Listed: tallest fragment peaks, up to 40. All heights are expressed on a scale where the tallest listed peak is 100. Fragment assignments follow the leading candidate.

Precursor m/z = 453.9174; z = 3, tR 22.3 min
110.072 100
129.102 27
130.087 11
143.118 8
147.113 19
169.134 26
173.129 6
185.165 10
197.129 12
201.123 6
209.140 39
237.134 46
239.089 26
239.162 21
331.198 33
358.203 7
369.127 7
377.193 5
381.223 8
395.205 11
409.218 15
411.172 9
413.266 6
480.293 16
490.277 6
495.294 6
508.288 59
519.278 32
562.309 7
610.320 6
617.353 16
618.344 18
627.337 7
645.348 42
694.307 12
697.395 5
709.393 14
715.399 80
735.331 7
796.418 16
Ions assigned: imm(H) 110.072, y1-H2O 129.102, y1-NH3 130.087, y1 147.113, int. PV-CO 169.134, int. PV 197.129, a2 209.140, b2 237.134, y3 331.198, y7 2+ 358.203, b4-H2O 377.193, b4 395.205, int. SALH 409.218, a5 480.293, b5-H2O 490.277, b5 508.288, y5 519.278, y11 2+ 562.309, a6 617.353, y6 618.344, b6-H2O 627.337, b6 645.348, y7-H2O 697.395, y7 715.399
ID: HVSALHPVSTPSK
Posterior probability: 0.99
Mods: none
Chemical formula: C60H98N18O18
Theoretical neutral mass: 1358.7306 Da
Precursor mass error: -0.2 ppm
Bond coverage: 8 of 12
Source protein: Dynein axonemal intermediate chain 7 (DNAI7, Q6TDU7)
Taxon: Homo sapiens
Precursor neutral mass: 1358.730 Da

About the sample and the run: Sample origin: Homo sapiens. The peptide ions were fragmented by HCD.